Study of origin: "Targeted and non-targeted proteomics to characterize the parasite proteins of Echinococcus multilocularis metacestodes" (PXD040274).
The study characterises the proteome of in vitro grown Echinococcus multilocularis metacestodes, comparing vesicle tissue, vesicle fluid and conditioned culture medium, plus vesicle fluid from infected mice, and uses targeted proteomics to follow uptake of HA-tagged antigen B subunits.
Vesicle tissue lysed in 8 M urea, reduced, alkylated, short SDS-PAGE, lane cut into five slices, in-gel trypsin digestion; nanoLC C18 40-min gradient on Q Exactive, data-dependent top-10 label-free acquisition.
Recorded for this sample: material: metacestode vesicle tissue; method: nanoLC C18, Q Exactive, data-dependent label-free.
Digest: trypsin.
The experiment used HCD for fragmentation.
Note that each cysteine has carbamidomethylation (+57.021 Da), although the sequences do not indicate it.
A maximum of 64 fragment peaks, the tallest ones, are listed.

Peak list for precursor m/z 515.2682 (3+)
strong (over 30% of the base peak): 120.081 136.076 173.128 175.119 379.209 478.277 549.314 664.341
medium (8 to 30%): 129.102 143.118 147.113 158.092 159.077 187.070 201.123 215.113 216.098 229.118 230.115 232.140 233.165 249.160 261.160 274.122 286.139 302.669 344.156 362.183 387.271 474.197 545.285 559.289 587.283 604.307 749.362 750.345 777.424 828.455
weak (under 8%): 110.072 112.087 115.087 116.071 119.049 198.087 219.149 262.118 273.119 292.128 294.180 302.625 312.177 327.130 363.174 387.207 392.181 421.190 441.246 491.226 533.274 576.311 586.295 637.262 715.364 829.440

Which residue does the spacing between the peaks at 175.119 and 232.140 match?
Observed difference: 57.021. Matching residue: glycine (G). Residue mass: 57.021.

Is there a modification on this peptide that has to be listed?
No, none to report.

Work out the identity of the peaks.
136.076 = imm(Y), 664.341 = y6+, 379.209 = y3+, 549.314 = y5+, 120.081 = imm(F), 478.277 = y4+, 175.119 = y1+, 232.140 = y2+, 362.183 = y3-NH3+, 201.123 = internal-ID-CO, 158.092 = y1-NH3+, 233.165 = a2+, 159.077 = internal-TG, 229.118 = internal-ID, 216.098 = internal-NT, 750.345 = b7-NH3+, 587.283 = b6-NH3+, 215.113 = y2-NH3+, 187.070 = internal-DA, 777.424 = y7+, 344.156 = internal-NTGA, 286.139 = internal-DAV, 604.307 = b6+, 230.115 = internal-TGA, 749.362 = b7-H2O+, 261.160 = b2+, 586.295 = b6-H2O+, 262.118 = internal-FN, 392.181 = internal-YID, 273.119 = internal-NTG, 292.128 = internal-GAY, 112.087 = imm(R-NH3), 576.311 = a6+, 198.087 = internal-NT-H2O, 533.274 = b5+

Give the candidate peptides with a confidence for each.
#1 IFNTGAYIDAVFGR 99%